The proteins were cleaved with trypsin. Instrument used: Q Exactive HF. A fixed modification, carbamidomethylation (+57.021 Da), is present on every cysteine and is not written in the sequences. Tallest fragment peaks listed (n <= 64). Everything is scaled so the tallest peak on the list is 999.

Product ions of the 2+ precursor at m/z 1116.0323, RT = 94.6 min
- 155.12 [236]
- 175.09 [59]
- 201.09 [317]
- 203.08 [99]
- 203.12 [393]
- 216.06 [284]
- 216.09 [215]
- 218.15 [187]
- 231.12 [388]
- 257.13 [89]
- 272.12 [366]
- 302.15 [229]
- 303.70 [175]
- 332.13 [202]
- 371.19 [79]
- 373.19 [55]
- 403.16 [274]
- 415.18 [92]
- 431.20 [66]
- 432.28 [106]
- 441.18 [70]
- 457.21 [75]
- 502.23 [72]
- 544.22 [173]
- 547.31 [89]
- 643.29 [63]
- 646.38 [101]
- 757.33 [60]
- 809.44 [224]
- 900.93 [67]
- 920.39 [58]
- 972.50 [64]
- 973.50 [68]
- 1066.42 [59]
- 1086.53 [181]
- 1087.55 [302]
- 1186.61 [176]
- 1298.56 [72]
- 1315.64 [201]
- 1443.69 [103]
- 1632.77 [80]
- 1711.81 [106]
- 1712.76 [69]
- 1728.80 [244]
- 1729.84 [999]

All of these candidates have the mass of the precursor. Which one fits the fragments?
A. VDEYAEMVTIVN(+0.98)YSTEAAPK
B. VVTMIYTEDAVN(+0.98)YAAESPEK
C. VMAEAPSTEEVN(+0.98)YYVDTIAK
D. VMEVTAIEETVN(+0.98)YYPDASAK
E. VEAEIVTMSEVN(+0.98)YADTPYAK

It is C, VMAEAPSTEEVN(+0.98)YYVDTIAK. Matched b and y ions stand at 0 for A, 0 for B, 16 for C, 2 for D and 1 for E.

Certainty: 0.98
Peak assignments: 1729.84 [y15], 203.12 [a2], 231.12 [b2], 272.12 [int. AEA], 201.09 [int. AE], 1087.55 [y9], 403.16 [int. MAEA], 302.15 [b3], 809.44 [y7], 332.13 [int. MAE], 1315.64 [y11], 218.15 [y2], 1186.61 [y10], 544.22 [int. PSTEE], 432.28 [y4], 1711.81 [y15-H2O], 646.38 [y6], 203.08 [int. MA], 415.18 [int. PSTE], 547.31 [y5], 1632.77 [y14], 502.23 [b5], 973.50 [y8 isotope], 900.93 [y16++], 431.20 [b4], 972.50 [y8], 643.29 [int. PSTEEV], 175.09 [int. MA-CO]